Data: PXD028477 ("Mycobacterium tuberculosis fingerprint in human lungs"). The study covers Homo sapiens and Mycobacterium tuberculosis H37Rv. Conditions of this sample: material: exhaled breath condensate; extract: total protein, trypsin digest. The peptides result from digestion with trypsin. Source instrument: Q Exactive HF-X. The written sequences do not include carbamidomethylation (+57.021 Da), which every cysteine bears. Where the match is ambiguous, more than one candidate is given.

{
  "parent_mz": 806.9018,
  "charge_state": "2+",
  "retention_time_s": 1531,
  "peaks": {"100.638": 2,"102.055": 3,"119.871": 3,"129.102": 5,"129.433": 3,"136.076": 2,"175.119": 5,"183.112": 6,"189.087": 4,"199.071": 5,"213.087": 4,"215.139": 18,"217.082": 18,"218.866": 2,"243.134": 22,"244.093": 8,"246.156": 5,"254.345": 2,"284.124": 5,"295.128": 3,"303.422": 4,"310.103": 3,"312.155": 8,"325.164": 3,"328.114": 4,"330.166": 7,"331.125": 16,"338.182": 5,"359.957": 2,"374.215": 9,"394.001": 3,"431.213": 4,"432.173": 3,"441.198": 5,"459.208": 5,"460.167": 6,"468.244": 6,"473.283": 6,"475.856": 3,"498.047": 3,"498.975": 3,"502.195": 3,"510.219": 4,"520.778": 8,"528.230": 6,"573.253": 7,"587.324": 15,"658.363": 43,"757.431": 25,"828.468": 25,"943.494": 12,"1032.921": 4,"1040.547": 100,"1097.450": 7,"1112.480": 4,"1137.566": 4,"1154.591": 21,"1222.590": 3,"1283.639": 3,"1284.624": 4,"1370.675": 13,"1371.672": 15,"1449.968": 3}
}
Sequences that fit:
  IESENPDAVANVQAR, confident, 99%
PTMs: none
Formula: C66H109N21O26
Monoisotopic mass: 1611.7853 Da
Mass error: +2.3 ppm
Matched intensity: 81%
Cleavages seen: 13 of 14
Protein: Meromycolate extension acyl carrier protein (acpM, P9WQF3)
Observed mass: 1611.789 Da
Residues the ladder does not order: I1-E2
Fragment annotation:
y1: 175.12
y2: 246.16
y3: 374.22
y4: 473.28
y5: 587.32
y6: 658.36
y7: 757.43
y8: 828.47
y9: 943.49
y10: 1040.55
y10^2: 520.78
y11: 1154.59
y12: 1283.64
y13: 1370.68
b2: 243.13
b3: 330.17
b4: 459.21
b5: 573.25
y11-17: 1137.57
b3-18: 312.16
b4-18: 441.20
a2: 215.14
a4: 431.21
ES-28 internal: 189.09
ES-18 internal: 199.07
PD internal: 213.09
ES internal: 217.08
EN internal: 244.09
PDA internal: 284.12
SEN internal: 331.13
ESEN internal: 460.17
imm E: 102.06
y13+i: 1371.67